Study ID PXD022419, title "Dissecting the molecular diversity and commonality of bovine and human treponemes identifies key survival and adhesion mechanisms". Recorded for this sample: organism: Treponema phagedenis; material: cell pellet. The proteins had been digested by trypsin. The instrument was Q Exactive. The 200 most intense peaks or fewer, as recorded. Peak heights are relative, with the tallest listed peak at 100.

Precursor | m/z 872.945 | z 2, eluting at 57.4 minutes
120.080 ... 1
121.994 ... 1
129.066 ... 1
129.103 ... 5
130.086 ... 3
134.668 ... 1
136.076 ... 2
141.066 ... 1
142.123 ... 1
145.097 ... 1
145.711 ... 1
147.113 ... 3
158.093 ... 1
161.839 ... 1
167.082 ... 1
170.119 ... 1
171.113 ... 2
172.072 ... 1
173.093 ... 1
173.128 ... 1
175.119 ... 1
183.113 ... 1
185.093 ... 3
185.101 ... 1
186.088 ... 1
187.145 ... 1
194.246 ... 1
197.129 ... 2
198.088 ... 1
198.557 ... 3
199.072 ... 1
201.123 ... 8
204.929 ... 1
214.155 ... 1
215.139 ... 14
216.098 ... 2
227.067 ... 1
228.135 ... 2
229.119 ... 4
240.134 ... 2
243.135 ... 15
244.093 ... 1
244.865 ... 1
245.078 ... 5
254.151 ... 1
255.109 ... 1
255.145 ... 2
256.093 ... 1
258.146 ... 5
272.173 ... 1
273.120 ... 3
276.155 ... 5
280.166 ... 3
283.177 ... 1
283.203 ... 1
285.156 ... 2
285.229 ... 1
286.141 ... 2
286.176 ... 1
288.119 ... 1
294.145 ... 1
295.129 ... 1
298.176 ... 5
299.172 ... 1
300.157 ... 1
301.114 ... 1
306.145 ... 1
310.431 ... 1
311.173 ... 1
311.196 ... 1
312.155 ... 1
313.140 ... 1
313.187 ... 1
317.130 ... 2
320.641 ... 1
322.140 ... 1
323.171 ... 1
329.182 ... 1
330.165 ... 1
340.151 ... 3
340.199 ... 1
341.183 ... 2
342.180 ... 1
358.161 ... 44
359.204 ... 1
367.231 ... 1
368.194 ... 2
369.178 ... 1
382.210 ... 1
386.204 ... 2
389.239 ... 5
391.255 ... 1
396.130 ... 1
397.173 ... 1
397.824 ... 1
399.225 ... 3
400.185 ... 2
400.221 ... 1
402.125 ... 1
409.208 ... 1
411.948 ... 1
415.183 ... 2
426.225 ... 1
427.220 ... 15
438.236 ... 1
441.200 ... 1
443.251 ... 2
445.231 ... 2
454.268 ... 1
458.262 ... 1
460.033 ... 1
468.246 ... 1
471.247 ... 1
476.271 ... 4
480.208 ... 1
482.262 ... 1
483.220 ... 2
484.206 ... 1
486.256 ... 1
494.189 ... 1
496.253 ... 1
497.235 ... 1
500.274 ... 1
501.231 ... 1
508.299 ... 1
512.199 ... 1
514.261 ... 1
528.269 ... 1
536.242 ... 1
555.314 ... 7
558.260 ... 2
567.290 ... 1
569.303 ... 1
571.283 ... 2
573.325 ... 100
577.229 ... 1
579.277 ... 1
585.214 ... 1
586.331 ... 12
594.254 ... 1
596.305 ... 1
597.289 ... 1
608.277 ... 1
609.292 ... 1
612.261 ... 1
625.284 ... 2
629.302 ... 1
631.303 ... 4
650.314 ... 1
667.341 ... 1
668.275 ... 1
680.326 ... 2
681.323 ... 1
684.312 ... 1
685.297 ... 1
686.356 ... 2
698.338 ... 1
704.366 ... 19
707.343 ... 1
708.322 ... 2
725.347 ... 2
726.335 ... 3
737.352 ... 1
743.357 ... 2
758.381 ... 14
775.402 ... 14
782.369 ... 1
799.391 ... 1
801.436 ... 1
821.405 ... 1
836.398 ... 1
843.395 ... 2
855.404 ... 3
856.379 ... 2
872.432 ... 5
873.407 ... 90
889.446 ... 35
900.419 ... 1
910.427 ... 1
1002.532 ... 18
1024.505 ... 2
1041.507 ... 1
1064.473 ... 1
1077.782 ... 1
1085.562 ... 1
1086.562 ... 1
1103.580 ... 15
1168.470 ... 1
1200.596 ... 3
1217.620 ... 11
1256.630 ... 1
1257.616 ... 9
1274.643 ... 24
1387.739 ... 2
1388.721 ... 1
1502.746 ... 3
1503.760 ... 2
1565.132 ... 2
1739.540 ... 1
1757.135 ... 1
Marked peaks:
- y1-H2O, 129.103
- y1-NH3, 130.086
- y1, 147.113
- internal NA-CO, 158.093
- internal PS-H2O, 167.082
- internal LG, 171.113
- internal GN, 172.072
- internal SL-CO, 173.128
- internal SL-H2O, 183.113
- internal PS, 185.093
- internal NA, 186.088
- internal NT-H2O, 198.088
- internal SL, 201.123
- a2, 215.139
- internal NT, 216.098
- internal ED-H2O, 227.067
- internal IN, 228.135
- internal DL, 229.119
- b2, 243.135
- internal ED, 245.078
- internal GNT-H2O, 255.109
- y2-H2O, 258.146
- internal GNT, 273.120
- y2, 276.155
- internal PSL-H2O, 280.166
- internal LGN, 285.156
- internal DLG, 286.141
- internal PSL, 298.176
- internal INA, 299.172
- internal NTI-H2O, 311.173
- internal NAM, 317.130
- internal NTI, 329.182
- a3, 330.165
- b3-H2O, 340.151
- b3, 358.161
- internal LGNT, 386.204
- y3, 389.239
- internal DLGN, 400.185
- internal TINA, 400.221
- internal EDLG, 415.183
- internal PSLE, 427.220
- a4, 443.251
- y8^2+, 445.231
- y4-H2O, 458.262
- b4, 471.247
- y4, 476.271
- a5, 500.274
- b5, 528.269
- y5-H2O, 555.314
- y5, 573.325
- b6-NH3, 625.284
- y6-H2O, 686.356
- y6, 704.366
- b7-H2O, 725.347
- b7-NH3, 726.335
- b7, 743.357
- y7-NH3, 758.381
- y7, 775.402
- y8, 889.446
- y9, 1002.532
- b10-NH3, 1024.505
- y10-H2O, 1085.562
- y10-H2O isotope, 1086.562
- y10, 1103.580
- y11-NH3, 1200.596
- y11, 1217.620
- y12-H2O, 1256.630
- y12-NH3, 1257.616
- y12, 1274.643
- y13, 1387.739
- y14, 1502.746
- y14 isotope, 1503.760
Top candidate: LEDLGNTINAMPSLEK 99%
Modified residues: none; Elemental formula: C74H125N19O27S; Calculated mass: 1743.8713 Da; Share of listed intensity explained: 68%; Bonds covered: 14 of 15; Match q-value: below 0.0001; Neutral mass: 1743.875 Da; Residues the ladder does not order: L1-E2